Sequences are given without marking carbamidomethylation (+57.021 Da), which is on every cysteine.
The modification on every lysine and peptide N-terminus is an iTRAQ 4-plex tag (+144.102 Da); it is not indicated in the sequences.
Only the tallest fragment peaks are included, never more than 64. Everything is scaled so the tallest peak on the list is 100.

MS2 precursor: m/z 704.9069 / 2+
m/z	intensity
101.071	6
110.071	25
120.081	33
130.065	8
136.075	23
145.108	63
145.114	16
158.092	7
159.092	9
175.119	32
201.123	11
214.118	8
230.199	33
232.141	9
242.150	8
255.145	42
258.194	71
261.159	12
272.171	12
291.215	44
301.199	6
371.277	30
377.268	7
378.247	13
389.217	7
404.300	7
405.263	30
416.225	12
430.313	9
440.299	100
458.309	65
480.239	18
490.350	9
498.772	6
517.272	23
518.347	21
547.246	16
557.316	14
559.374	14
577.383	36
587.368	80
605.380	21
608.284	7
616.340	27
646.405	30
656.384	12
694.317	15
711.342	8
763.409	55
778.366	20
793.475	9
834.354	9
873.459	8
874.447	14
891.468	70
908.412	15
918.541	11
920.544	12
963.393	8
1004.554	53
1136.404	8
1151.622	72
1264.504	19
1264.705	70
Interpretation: LFLQFVTGSPR, probability 0.99
PTMs: only the fixed ones
Cleavages seen: 9 of 10
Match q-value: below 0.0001
Protein's organism: Mus musculus
Order not shown by the fragments: G8-S9
Fragment annotation:
- Q immonium, 101.07
- F immonium, 120.08
- tag ion, 145.11
- y(1)-NH3, 158.09
- y(1), 175.12
- int(VT), 201.12
- a(1), 230.20
- int(LQ), 242.15
- y(2)-NH3, 255.15
- b(1), 258.19
- int(FL), 261.16
- y(2), 272.17
- a(2), 377.27
- int(FLQ), 389.22
- b(2), 405.26
- y(4), 416.23
- a(3), 490.35
- y(5), 517.27
- b(3), 518.35
- y(6), 616.34
- b(4), 646.41
- y(7), 763.41
- b(5), 793.48
- y(8)-H2O, 873.46
- y(8)-NH3, 874.45
- y(8), 891.47
- y(9), 1004.55
- y(10), 1151.62

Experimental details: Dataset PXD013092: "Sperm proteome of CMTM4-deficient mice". The sample was prepared from Mus musculus. Experimental condition: material: sperm; itraq mix: Cmtm4 knockout and wild type. Peptides were produced with trypsin as the protease. Instrument used: Q Exactive.